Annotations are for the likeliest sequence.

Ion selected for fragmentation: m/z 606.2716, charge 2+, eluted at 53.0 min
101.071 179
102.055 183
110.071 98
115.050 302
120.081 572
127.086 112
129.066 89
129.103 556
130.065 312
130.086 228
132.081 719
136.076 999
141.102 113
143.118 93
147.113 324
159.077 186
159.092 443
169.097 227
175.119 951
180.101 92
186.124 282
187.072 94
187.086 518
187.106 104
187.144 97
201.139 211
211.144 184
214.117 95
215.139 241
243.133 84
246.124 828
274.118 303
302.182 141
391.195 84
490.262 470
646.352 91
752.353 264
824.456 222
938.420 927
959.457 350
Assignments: y_1 175.12, y_3 391.20, y_4 490.26, y_6 752.35, y_8 938.42, b_2 274.12, a_2 246.12, Imm-E 102.06, Imm-F 120.08, Imm-W 159.09
Sequence: SWGEFDVSER
Estimated confidence: almost certain
Modifications: none; Calculated monoisotopic mass: 1210.5255 Da; Precursor error: +2.6 ppm; Cleavages seen: 5 of 9; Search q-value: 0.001; From protein: Branched-chain-amino-acid aminotransferase (PHATRDRAFT_43697, B7FT57); Location: 268-277; Organism: Phaeodactylum tricornutum; Neutral mass: 1210.529 Da

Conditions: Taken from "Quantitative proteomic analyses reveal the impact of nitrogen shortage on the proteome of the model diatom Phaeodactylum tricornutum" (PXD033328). Sample organism: Phaeodactylum tricornutum. Conditions of this sample: strain: Pt1 CCMP2561; material: cells; time: 7 days. Proteins were proteolysed with trypsin. These are HCD spectra acquired on Q Exactive HF.